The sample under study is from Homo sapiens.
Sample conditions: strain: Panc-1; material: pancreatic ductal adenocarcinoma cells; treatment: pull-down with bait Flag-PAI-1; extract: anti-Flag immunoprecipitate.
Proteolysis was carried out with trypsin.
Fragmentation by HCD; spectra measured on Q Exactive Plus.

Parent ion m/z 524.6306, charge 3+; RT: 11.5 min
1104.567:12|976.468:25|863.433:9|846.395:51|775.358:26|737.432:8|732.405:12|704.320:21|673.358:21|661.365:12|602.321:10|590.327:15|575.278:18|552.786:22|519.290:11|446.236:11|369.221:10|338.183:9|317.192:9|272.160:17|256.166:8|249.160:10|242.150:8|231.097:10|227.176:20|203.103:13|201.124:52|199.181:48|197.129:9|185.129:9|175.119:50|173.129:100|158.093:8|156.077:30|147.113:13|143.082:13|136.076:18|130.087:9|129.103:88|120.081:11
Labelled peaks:
ion	m/z
y1	175.119
y4	519.290
y5	590.327
y6	661.365
y7	732.405
y9	976.468
y10	1104.567
y10^2+	552.786
y11^2+	602.321
y13^2+	673.358
b2	227.176
y1-17	158.093
a2	199.181
int AAV	242.150
int LAA	256.166
Putative IDs:
#1 LLAAVKEDAAATKDR (99%)
Formula: C67H118N20O23; Calculated monoisotopic mass: 1570.8679 Da; Explained intensity: 33%; Bonds covered: 9 of 14; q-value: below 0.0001; Protein's organism: Homo sapiens